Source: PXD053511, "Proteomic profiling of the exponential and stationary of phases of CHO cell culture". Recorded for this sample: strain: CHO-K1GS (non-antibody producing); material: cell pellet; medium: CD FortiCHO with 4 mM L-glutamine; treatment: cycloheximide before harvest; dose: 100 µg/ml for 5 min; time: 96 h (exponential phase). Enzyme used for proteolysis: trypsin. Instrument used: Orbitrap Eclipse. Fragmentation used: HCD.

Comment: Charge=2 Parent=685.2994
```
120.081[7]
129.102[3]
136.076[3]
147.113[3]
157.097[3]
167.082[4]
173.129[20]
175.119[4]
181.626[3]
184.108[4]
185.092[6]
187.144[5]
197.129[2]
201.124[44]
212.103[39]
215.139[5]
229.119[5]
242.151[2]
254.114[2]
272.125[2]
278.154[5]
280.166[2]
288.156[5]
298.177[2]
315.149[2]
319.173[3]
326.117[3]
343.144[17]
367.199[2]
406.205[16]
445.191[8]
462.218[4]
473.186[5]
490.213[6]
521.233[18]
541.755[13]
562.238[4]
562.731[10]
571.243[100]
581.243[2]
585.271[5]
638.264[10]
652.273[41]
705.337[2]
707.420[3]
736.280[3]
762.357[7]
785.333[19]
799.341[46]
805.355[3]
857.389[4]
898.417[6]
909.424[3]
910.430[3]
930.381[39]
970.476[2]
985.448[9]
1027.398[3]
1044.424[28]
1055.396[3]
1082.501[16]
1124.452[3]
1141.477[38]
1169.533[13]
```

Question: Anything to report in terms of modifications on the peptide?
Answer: Modifications to report: none.

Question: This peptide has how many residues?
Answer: 12 residues in total.

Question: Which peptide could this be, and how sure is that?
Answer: DIPNMFMDSSGR
Posterior probability: 99%

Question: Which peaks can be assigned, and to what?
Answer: F immonium = 120.081 | y1+ = 175.119 | int. PN-CO = 184.108 | a2+ = 201.124 | int. PN = 212.103 | b2+ = 229.119 | a3+ = 298.177 | y3+ = 319.173 | int. PNM = 343.144 | y4+ = 406.205 | int. PNMF = 490.213 | y5+ = 521.233 | y10-H2O++ = 562.238 | y10-NH3++ = 562.731 | y10++ = 571.243 | y6+ = 652.273 | int. PNMFMD = 736.280 | y7+ = 799.341 | y8+ = 930.381 | y9-NH3+ = 1027.398 | y9+ = 1044.424 | y10-NH3+ = 1124.452 | y10+ = 1141.477
Likely co-fragmented peptide: SISPSIFGGMDMK, 2+, precursor 685.33. Ions: y1+ = 147.113 | y2+ = 278.154 | b3+ = 288.156 | y5+ = 581.243 | y6+ = 638.264 | y7+ = 785.333 | y8+ = 898.417 | y9+ = 985.448 | y10+ = 1082.501 | y11+ = 1169.533